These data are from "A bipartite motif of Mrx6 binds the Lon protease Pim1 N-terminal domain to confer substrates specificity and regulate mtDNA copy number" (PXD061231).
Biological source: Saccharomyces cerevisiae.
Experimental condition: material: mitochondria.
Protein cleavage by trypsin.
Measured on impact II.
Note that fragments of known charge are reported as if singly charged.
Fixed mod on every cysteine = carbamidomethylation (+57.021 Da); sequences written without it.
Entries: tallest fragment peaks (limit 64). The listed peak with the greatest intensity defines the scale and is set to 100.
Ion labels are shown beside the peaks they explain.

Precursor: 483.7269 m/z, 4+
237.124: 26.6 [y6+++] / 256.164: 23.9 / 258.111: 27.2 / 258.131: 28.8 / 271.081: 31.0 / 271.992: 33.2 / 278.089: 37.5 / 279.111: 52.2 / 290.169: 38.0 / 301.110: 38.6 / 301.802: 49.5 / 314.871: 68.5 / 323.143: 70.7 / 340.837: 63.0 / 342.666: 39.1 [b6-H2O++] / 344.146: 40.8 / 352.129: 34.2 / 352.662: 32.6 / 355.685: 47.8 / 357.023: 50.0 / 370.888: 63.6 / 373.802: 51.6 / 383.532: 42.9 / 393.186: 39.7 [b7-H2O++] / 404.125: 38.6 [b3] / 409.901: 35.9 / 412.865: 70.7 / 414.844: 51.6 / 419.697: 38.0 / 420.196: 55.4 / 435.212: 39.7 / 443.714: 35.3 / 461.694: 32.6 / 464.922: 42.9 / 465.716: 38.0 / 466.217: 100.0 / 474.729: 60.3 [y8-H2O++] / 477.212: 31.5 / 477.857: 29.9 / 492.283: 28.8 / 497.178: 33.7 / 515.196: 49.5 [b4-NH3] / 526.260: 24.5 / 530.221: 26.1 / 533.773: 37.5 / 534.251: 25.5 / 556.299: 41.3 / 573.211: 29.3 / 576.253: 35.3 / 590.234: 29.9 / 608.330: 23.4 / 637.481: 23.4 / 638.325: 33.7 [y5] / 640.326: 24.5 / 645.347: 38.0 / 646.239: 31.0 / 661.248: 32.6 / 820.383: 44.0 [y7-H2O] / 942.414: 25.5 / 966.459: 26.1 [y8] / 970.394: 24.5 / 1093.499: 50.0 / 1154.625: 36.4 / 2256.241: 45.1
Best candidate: CQDKGLTYQEAM[Oxidation]ESKK
Probability correct: 90%
Mods: oxidation on M12
Calculated mass: 1930.8765 Da
Error: +1.0 ppm
Explained intensity: 14%
Backbone bonds with an ion: 4 of 15
Source protein: Large ribosomal subunit protein mL60 (MRPL31, P14063)
Residues: 54-69
Species: Saccharomyces cerevisiae
Neutral mass: 1930.878 Da
Stretches of unproven order: C1-D3, K4-Y8, Q9-E10, M12-K16